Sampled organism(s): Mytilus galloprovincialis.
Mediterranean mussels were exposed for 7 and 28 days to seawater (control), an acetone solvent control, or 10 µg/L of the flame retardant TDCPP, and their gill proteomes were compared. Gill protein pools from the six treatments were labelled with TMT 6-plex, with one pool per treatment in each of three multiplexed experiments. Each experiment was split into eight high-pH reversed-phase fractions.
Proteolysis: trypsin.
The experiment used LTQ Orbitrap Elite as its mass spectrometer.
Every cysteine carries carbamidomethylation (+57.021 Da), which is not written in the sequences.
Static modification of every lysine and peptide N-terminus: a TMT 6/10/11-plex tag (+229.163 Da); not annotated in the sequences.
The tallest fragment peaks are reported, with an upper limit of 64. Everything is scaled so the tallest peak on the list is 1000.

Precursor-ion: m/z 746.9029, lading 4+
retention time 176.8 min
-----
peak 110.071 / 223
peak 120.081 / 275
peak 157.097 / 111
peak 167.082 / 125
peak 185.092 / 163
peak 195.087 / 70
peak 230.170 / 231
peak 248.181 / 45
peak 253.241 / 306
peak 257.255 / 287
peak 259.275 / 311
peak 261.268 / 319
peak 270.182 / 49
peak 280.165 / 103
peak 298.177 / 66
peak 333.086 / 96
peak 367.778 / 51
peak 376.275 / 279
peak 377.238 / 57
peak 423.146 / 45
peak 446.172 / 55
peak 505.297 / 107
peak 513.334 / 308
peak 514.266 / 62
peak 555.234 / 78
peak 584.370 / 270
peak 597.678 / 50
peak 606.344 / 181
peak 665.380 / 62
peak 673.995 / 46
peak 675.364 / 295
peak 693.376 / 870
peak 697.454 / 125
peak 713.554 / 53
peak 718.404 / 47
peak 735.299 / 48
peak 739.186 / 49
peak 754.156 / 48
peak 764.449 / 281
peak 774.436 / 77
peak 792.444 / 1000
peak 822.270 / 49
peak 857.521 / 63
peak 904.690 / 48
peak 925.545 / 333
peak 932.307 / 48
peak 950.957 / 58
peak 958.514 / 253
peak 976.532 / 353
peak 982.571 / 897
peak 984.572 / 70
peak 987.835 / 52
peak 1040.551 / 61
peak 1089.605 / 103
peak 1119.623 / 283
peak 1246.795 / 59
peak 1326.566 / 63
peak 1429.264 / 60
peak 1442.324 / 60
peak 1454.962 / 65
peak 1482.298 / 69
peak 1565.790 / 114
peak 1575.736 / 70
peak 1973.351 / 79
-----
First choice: FQTSVPSIFAIGDCIHGPMLAHK (99%)
Modified residues: only the fixed ones; Molecular formula: C130[13C]8H216N32[15N]2O35S2; Theoretical neutral mass: 2983.5818 Da; Intensity explained: 72%; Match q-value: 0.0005; Source protein: Dihydrolipoyl dehydrogenase (MGAL_10B044191, A0A8B6DQH5); Residues: 338-360; Residues whose order the peaks leave open: P6-S7, F9-I15, P18-M19
Fragment matches:
-----
peak 110.071 / 223 = imm(H)
peak 120.081 / 275 = imm(F)
peak 157.097 / 111 = PS-CO internal
peak 167.082 / 125 = PS-H2O internal
peak 185.092 / 163 = PS internal
peak 195.087 / 70 = HG internal
peak 230.170 / 231 = tag ion
peak 248.181 / 45 = unknown
peak 253.241 / 306 = unknown
peak 257.255 / 287 = unknown
peak 259.275 / 311 = unknown
peak 261.268 / 319 = unknown
peak 270.182 / 49 = unknown
peak 280.165 / 103 = PSI-H2O internal
peak 298.177 / 66 = PSI internal
peak 333.086 / 96 = GDC internal
peak 367.778 / 51 = unknown
peak 376.275 / 279 = y(1)
peak 377.238 / 57 = b(1)
peak 423.146 / 45 = unknown
peak 446.172 / 55 = IGDC internal
peak 505.297 / 107 = b(2)
peak 513.334 / 308 = y(2)
peak 514.266 / 62 = unknown
peak 555.234 / 78 = unknown
peak 584.370 / 270 = y(3)
peak 597.678 / 50 = unknown
peak 606.344 / 181 = b(3)
peak 665.380 / 62 = a(4)
peak 673.995 / 46 = unknown
peak 675.364 / 295 = b(4)-H2O
peak 693.376 / 870 = b(4)
peak 697.454 / 125 = y(4)
peak 713.554 / 53 = unknown
peak 718.404 / 47 = unknown
peak 735.299 / 48 = unknown
peak 739.186 / 49 = unknown
peak 754.156 / 48 = unknown
peak 764.449 / 281 = a(5)
peak 774.436 / 77 = b(5)-H2O
peak 792.444 / 1000 = b(5)
peak 822.270 / 49 = unknown
peak 857.521 / 63 = unknown
peak 904.690 / 48 = unknown
peak 925.545 / 333 = y(6)
peak 932.307 / 48 = unknown
peak 950.957 / 58 = unknown
peak 958.514 / 253 = b(7)-H2O
peak 976.532 / 353 = b(7)
peak 982.571 / 897 = y(7)
peak 984.572 / 70 = unknown
peak 987.835 / 52 = unknown
peak 1040.551 / 61 = unknown
peak 1089.605 / 103 = b(8)
peak 1119.623 / 283 = y(8)
peak 1246.795 / 59 = unknown
peak 1326.566 / 63 = unknown
peak 1429.264 / 60 = unknown
peak 1442.324 / 60 = unknown
peak 1454.962 / 65 = unknown
peak 1482.298 / 69 = unknown
peak 1565.790 / 114 = unknown
peak 1575.736 / 70 = unknown
peak 1973.351 / 79 = unknown
-----